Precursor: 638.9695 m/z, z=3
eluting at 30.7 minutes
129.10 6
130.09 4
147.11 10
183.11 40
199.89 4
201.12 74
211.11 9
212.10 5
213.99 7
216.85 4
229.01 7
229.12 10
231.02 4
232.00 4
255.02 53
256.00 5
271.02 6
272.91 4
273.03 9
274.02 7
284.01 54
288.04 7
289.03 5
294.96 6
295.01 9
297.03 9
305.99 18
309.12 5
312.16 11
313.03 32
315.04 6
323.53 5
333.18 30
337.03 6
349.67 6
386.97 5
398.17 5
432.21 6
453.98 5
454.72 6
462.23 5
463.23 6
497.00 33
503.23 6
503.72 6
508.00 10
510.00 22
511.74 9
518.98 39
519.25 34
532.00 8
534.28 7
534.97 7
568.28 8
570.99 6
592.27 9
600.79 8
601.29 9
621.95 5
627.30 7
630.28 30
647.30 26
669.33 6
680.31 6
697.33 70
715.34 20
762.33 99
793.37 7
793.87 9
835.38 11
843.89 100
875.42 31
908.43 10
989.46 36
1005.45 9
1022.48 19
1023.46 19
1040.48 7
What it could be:
* EVTDRNPNNLDQGEGEK	99%
PTMs: none
Elemental formula: C76H123N25O33
Calculated monoisotopic mass: 1913.8715 Da
Precursor mass error: +7.9 ppm
Explained intensity: 59%
Bonds covered: 12 of 16
Residues whose order the peaks leave open: E1-V2, D4-R5, P7-N8, G15-E16
Fragment matches: 147.11 = y1 +K, 333.18 = y3 +GE, 462.23 = y4 +E, 519.25 = y5 +G, 647.30 = y6 +Q, 762.33 = y7 +D, 875.42 = y8 +L, 989.46 = y9 +N, 600.79 = y11 2+ +PN, 793.37 = y14 2+ +DRN, 843.89 = y15 2+ +T, 229.12 = b2 +EV, 601.29 = b5 +TDR, 715.34 = b6 +N, 1040.48 = b9 +PNN, 129.10 = y1-H2O, 130.09 = y1-NH3, 630.28 = y6-NH3, 592.27 = y11-NH3 2+, 835.38 = y15-NH3 2+, 211.11 = b2-H2O, 312.16 = b3-H2O, 697.33 = b6-H2O, 908.43 = b8-H2O, 454.72 = b8-H2O 2+, 1022.48 = b9-H2O, 1023.46 = b9-NH3, 511.74 = b9-H2O 2+, 568.28 = b10-H2O 2+, 201.12 = a2, 212.10 = NP internal, 793.87 = y14 2+ isotope

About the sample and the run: The analysed material came from Homo sapiens. The proteins were cleaved with trypsin. The fragments were produced by HCD.